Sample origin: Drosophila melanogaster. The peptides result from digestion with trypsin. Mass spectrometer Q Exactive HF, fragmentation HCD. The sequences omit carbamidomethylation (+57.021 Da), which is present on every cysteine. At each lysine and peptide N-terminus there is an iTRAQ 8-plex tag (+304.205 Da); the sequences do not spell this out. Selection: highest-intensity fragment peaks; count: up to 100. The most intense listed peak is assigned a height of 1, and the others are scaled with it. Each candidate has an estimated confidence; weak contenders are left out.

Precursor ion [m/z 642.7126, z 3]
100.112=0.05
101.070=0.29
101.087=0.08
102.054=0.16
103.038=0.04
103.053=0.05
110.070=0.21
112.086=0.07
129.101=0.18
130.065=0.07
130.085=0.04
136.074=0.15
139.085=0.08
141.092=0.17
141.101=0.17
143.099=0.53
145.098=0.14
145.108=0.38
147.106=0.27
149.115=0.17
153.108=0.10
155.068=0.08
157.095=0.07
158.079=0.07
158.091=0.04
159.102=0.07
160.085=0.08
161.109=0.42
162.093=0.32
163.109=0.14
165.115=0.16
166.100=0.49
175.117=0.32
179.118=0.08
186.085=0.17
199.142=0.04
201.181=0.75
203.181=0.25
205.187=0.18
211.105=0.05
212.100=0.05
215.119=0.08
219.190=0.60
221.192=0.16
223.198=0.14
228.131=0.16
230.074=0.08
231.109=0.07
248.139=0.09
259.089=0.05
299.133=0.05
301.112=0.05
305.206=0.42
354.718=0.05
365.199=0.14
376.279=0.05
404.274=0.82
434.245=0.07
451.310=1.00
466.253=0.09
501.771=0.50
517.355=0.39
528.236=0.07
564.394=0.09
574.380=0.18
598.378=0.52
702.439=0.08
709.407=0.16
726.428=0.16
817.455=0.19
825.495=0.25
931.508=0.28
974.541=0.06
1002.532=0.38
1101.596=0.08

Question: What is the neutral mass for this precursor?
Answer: It comes to 1925.116 Da, via (m/z − 1.00728) × 3.

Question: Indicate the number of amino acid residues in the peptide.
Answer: The peptide is 12 residues long.

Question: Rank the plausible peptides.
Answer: VLGQDNAVVQFK
Confidence in the match: 99%
Lower-ranked matches: none found

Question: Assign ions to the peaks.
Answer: 101.070 (Q immonium) | 301.112 (internal-GQD) | 305.206 (cleaved tag) | 376.279 (a_1) | 404.274 (b_1) | 451.310 (y_1) | 517.355 (b_2) | 574.380 (b_3) | 598.378 (y_2) | 702.439 (b_4) | 709.407 (y_3-NH3) | 726.428 (y_3) | 817.455 (b_5) | 825.495 (y_4) | 931.508 (b_6) | 974.541 (a_7) | 1002.532 (b_7) | 1101.596 (b_8)

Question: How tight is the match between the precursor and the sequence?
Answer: We calculate m/z 642.7138, so the error is -1.9 ppm.

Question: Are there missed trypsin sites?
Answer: It has none.

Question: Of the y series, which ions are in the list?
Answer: y1, y2, y3 and y4.